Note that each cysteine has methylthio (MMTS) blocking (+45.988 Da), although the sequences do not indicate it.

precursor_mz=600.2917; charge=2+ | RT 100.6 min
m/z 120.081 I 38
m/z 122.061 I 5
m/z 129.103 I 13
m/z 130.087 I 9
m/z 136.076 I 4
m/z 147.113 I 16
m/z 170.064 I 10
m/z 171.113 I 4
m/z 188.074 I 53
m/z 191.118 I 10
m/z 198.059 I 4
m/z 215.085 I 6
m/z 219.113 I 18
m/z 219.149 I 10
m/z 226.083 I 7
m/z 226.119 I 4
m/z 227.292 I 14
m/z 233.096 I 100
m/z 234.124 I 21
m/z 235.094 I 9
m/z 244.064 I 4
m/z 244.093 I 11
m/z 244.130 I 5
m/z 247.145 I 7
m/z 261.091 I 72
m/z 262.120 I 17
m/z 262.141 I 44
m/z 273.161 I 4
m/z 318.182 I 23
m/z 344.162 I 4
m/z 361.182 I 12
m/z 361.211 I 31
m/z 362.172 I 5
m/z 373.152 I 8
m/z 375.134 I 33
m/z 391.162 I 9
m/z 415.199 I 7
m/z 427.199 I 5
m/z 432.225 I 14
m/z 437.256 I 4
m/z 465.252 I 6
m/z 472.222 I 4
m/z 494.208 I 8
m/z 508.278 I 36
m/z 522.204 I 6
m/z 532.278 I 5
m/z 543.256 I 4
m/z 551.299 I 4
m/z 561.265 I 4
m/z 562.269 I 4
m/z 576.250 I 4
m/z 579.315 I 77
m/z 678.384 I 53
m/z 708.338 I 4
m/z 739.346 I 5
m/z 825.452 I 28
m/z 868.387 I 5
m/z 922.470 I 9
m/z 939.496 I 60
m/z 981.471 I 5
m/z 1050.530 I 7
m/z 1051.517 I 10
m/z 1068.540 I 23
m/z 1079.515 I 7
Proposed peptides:
1. MENFVAFVDK | 99%
PTMs: none; Matched intensity: 81%; Backbone bonds with an ion: 9 of 9; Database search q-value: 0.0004; From protein: Albumin (ALB, P02769); Species: Bos taurus; Specificity: one end was not made by the enzyme; Order taken from the database: none
Fragment annotation:
  120.081 immonium F
  129.103 y1-H2O
  130.087 y1-NH3
  147.113 y1
  171.113 internal VA
  191.118 internal AF-CO
  219.113 internal AF
  219.149 internal FV-CO
  226.083 internal EN-H2O
  233.096 a2
  234.124 internal NF-CO
  244.093 internal EN
  244.130 y2-H2O
  247.145 internal FV
  261.091 b2
  262.120 internal NF
  262.141 y2
  318.182 internal FVA
  361.211 y3
  362.172 internal FVD
  373.152 internal ENF-H2O
  375.134 b3
  391.162 internal ENF
  432.225 internal NFVA
  465.252 internal FVAF
  494.208 a4
  508.278 y4
  522.204 b4
  579.315 y5
  678.384 y6
  825.452 y7
  922.470 y8-NH3
  939.496 y8
  1050.530 y9-H2O
  1051.517 y9-NH3
  1068.540 y9

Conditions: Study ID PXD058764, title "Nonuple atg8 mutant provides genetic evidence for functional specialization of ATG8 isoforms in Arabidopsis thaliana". Source organism: Arabidopsis thaliana. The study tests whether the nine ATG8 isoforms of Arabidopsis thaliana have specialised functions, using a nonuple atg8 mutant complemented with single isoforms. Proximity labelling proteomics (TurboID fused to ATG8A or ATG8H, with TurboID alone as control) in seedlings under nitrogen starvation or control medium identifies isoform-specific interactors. Experimental condition: strain: Col-0; material: seedlings, 7-day-old; extract: streptavidin pull-down of biotinylated proteins, on-bead trypsin digest. Protein cleavage by trypsin. Instrument used: Orbitrap Exploris 480. Fragmentation used: HCD.